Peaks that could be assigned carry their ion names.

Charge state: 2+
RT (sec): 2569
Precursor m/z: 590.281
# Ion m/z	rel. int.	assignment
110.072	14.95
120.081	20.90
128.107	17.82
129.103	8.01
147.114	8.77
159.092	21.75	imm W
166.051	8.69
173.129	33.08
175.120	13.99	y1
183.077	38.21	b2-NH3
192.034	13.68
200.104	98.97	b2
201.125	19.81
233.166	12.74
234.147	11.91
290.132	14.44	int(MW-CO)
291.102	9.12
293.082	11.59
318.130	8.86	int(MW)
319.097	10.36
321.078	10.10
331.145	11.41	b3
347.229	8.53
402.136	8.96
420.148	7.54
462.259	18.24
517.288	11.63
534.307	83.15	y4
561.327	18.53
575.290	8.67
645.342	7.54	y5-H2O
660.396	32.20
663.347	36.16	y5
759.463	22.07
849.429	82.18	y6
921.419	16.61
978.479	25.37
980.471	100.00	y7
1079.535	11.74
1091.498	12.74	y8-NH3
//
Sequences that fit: {"AQMWEPVYR": "90%"}
Theoretical neutral mass: 1178.5543 Da; Matched intensity: 57%; Bonds covered: 5 of 8; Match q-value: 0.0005; From protein: NAD-dependent malic enzyme, mitochondrial (MAE1, P36013); Protein positions: 645-653; Taxon: Saccharomyces cerevisiae; Precursor neutral mass: 1178.547 Da

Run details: The sample material stems from Saccharomyces cerevisiae. Sample conditions: material: mitochondria; method: Orbitrap Exploris 480, DDA positive mode. Enzyme used for proteolysis: trypsin.